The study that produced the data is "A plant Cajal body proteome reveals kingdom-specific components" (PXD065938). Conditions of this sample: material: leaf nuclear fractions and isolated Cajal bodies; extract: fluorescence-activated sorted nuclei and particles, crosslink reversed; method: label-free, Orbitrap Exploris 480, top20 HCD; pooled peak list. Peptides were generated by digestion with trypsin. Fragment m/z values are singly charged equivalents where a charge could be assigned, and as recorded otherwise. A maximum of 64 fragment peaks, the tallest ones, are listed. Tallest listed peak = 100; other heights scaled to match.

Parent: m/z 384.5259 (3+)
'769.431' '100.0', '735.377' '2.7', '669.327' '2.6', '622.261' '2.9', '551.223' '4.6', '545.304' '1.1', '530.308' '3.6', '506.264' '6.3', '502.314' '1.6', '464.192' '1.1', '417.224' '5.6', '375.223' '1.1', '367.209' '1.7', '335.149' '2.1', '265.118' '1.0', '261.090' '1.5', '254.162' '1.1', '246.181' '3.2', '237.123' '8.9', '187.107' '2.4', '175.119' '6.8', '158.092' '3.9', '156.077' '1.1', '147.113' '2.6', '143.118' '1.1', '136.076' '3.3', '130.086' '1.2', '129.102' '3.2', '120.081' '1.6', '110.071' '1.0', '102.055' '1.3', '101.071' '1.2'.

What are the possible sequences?
RPYLASEC[+57.0215]R 99%

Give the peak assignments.
102.055 Imm-E | 136.076 Imm-Y | 158.092 y_1-NH3 | 175.119 y_1 | 254.162 b_2 | 335.149 y_2 | 417.224 b_3 | 464.192 y_3 | 502.314 a_4 | 530.308 b_4 | 551.223 y_4 | 622.261 y_5